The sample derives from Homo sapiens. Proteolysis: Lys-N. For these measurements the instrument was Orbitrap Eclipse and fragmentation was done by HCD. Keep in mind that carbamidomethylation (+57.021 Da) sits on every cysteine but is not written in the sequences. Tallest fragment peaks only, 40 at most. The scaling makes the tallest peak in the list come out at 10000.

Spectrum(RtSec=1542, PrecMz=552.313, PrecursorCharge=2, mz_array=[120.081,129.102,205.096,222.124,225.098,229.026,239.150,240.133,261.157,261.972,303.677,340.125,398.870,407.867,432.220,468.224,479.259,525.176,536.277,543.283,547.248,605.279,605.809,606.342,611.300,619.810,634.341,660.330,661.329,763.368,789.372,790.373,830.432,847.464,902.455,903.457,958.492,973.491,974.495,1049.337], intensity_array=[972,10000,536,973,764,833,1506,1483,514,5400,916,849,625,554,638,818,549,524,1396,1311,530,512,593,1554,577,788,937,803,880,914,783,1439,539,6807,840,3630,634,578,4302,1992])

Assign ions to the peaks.
y2 +NK at 261.16, y4 +FQ at 536.28, y7 +PTI at 847.46, b8^2+ at 479.26, y1-H2O at 129.10, y7-NH3 at 830.43, y8-NH3 at 958.49, b2-H2O at 239.15, b2-NH3 at 240.13, immonium F at 120.08

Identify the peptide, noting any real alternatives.
#1 KQPTIFQNK	firm, 99%

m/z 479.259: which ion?
Ion: b8^2+. m/z: 479.259. Corresponds to the first 8 residues (KQPTIFQN), charge 2+.

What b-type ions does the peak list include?
b8.